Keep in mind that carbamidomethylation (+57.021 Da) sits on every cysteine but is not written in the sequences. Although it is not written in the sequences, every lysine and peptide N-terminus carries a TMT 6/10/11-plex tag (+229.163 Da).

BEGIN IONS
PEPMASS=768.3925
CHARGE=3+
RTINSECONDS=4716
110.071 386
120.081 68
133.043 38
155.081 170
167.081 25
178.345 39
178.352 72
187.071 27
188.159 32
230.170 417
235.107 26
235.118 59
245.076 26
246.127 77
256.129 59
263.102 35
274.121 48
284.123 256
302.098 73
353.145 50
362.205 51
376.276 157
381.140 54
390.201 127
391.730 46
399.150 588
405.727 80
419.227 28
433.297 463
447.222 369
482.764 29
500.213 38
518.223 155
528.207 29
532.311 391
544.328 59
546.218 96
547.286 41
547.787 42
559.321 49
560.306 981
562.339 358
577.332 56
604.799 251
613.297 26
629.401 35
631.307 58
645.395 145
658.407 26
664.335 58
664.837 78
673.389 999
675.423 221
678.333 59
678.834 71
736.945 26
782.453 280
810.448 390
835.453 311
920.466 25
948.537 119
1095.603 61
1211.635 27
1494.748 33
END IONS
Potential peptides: {"CGILHPGEDFLCLEGK": 0.45, "CGIIHPGEDFLCLEGK": 0.45}
I/L variants: identical fragment masses.
Identified fragments, assuming the first: 376.276 (y1) | 433.297 (y2) | 562.339 (y3) | 675.423 (y4) | 835.453 (y5) | 948.537 (y6) | 1095.603 (y7) | 390.201 (b1) | 447.222 (b2) | 560.306 (b3) | 673.389 (b4) | 810.448 (b5) | 405.727 (b5++) | 482.764 (b7++) | 547.286 (b8++) | 604.799 (b9++) | 678.333 (b10++) | 544.328 (y3-H2O) | 362.205 (a1) | 419.227 (a2) | 532.311 (a3) | 645.395 (a4) | 782.453 (a5) | 155.081 (int PG) | 187.071 (int GE) | 235.107 (int DF-CO) | 235.118 (int HP) | 245.076 (int ED) | 246.127 (int LC-CO) | 263.102 (int DF) | 274.121 (int LC) | 284.123 (int PGE) | 302.098 (int GED) | 399.150 (int PGED) | 546.218 (int PGEDF) | 110.071 (imm H) | 120.081 (imm F) | 133.043 (imm C(cam)) | 230.170 (tag ion) | 547.787 (b8++ M+1) | 678.834 (b10++ M+1)

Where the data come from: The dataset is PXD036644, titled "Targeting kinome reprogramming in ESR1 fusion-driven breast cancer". Organisms in this study: Homo sapiens and Mus musculus. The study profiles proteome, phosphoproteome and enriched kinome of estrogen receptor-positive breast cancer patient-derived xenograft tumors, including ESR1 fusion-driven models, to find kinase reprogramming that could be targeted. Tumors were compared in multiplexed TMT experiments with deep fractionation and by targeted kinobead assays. Conditions of this sample: material: patient-derived xenograft tumor; clinical group: ER-positive breast cancer; fraction: 04. Protease for the digest: trypsin. MS2 spectra: HCD, acquired on LTQ Orbitrap.